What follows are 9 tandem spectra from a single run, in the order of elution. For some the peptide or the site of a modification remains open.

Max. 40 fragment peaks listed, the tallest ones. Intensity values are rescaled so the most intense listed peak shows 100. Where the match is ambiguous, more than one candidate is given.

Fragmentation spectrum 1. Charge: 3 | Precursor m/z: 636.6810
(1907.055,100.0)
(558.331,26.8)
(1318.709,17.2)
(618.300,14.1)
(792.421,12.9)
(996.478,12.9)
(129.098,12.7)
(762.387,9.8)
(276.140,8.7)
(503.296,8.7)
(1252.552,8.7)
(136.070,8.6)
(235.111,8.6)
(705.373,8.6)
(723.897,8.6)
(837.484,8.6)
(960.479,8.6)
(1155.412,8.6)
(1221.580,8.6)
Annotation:
- 558.331: y5
- 1318.709: y12
- 723.897: y13++
- 837.484: y15++
- 235.111: b2
- 960.479: b9
ID: YAQVKPDGTYVKPLSNK - 0.90
PTMs: none
Calculated monoisotopic mass: 1907.0153 Da

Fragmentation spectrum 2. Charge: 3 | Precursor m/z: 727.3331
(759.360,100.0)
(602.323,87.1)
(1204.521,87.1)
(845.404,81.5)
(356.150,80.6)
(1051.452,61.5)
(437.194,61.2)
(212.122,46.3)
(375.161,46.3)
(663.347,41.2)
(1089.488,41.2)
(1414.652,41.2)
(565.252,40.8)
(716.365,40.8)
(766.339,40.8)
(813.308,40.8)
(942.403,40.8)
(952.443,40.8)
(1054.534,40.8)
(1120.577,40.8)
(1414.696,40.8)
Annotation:
- 602.323: y5
- 716.365: y6
- 845.404: y7
- 1089.488: y9
- 1204.521: y10
- 1414.652: y12
- 942.403: y16++
- 766.339: b7
ID: AQPNPEEPIDEDENVQAER - 0.90
PTMs: none
Calculated monoisotopic mass: 2178.9665 Da

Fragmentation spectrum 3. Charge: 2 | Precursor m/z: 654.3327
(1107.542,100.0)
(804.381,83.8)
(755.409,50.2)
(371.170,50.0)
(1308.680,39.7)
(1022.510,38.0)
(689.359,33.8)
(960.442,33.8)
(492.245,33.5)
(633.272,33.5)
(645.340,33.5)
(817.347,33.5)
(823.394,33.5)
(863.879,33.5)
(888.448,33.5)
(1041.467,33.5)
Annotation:
- 689.359: y6
- 804.381: y7
- 1107.542: y10
- 645.340: precursor-H2O++
ID: TVFGVDDASLQR - 0.90
PTMs: none
Calculated monoisotopic mass: 1306.6517 Da

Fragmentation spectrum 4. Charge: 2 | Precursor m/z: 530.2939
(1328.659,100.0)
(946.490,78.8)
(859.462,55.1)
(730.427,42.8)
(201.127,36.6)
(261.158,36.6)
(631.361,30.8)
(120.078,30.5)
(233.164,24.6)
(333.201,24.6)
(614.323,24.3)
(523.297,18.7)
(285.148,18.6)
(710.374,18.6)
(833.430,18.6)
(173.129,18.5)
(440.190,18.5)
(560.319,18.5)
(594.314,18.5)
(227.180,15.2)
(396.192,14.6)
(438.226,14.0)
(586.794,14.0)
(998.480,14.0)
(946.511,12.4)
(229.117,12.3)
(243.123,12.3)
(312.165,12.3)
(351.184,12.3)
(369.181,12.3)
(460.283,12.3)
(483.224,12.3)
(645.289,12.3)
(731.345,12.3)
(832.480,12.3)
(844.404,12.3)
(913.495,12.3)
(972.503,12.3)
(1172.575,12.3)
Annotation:
- 560.319: y4
- 631.361: y5
- 730.427: y6
- 859.462: y7
- 946.490: y8
- 201.127: b2
- 614.323: b6
- 913.495: b8
- 710.374: b7-NH3
- 173.129: a2
ID: LSEVANLWK - 0.99
PTMs: none
Calculated monoisotopic mass: 1058.5760 Da

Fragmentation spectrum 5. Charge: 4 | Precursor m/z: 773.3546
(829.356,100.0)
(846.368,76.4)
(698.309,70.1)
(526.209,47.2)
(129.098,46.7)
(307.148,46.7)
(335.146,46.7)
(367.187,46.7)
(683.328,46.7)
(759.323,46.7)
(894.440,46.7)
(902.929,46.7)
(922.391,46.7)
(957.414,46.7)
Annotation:
- 307.148: y2
- 698.309: y5
- 829.356: y6
- 957.414: y7
- 902.929: b14++
- 526.209: internal VEC[Carbamidomethyl]H
ID: YKPVC[Carbamidomethyl]NQVEC[Carbamidomethyl]HLYLNQSQMLDYC[Carbamidomethyl]K - 0.60 / anything else - 0.40

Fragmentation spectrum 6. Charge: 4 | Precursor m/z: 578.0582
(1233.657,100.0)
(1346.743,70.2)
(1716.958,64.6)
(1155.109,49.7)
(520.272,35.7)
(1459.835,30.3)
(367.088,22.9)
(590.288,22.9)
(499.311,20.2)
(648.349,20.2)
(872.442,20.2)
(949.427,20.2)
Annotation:
- 1233.657: y10
- 1346.743: y11
- 1459.835: y12
- 1155.109: precursor++
ID: TAEYKAWLLGLLRQHGC[Carbamidomethyl]HR - 0.60 / anything else - 0.40

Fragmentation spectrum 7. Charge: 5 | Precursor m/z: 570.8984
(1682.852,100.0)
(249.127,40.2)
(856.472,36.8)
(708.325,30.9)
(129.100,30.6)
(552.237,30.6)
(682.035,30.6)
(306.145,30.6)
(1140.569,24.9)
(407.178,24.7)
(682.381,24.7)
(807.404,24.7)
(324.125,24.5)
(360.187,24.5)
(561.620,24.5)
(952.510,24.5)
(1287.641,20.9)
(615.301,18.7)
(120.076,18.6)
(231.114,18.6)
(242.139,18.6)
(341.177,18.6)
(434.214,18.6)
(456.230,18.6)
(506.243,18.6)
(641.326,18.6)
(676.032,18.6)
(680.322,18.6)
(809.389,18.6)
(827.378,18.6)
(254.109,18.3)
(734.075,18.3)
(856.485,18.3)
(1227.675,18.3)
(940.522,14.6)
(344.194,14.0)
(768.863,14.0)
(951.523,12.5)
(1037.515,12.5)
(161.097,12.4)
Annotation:
- 856.472: y8
- 1682.852: y16
- 561.620: y16+++
- 324.125: b3
- 552.237: b5
- 708.325: b7
- 807.404: b8
- 129.100: y1-H2O
- 341.177: internal PDK
ID: EGHEVVGVFTIPDKDGKADPLGLEAEK - 0.90
PTMs: none
Calculated monoisotopic mass: 2849.4447 Da

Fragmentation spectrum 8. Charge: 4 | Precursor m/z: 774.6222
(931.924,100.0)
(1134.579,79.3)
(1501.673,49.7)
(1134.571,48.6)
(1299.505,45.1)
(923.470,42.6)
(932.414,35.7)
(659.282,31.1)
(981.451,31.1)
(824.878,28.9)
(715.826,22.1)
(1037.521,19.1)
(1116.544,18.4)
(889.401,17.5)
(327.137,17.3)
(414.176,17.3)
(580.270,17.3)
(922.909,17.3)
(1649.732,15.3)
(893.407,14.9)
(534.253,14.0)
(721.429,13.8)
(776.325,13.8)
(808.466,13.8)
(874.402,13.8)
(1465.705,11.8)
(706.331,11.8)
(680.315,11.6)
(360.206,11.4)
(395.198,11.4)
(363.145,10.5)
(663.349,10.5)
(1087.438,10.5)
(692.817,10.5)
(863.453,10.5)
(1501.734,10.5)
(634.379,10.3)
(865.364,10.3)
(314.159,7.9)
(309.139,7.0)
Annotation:
- 721.429: y6
- 808.466: y7
- 923.470: y8
- 1037.521: y9
- 1134.579: y10
- 893.407: b7
- 659.282: b11++
- 715.826: b12++
- 1501.673: b13
- 824.878: b14++
- 874.402: b15++
- 931.924: b16++
- 981.451: b17++
- 1299.505: b11-H2O
- 922.909: b16-H2O++
ID: ETEYDVRDHGDLAFVDVPNDSSFQIVK - 0.90
PTMs: none
Calculated monoisotopic mass: 3094.4520 Da

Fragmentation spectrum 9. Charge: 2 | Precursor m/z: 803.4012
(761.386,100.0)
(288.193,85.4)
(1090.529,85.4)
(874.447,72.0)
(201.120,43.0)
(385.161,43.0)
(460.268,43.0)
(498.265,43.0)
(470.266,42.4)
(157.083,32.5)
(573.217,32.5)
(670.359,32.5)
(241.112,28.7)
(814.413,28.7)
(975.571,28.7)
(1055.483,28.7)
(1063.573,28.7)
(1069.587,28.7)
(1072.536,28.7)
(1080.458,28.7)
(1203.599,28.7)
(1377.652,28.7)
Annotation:
- 761.386: y7
- 874.447: y8
- 1090.529: y10
- 1203.599: y11
- 1072.536: y10-H2O
- 498.265: b5-H2O
- 201.120: a2
ID: DLSSIDTLSVDGDIR - 0.90
PTMs: none
Calculated monoisotopic mass: 1604.7893 Da

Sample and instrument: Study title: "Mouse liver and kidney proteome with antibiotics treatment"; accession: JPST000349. The sample was prepared from Mus musculus. The study asks how dysbiosis (altered gut flora, for example after antibiotic treatment) changes protein levels in mouse liver and kidney, focusing on drug-metabolizing enzymes and transporters relevant to pharmacokinetics. Conditions of this sample: material: liver. The proteins underwent trypsin digestion. Spectra from TripleTOF 5600.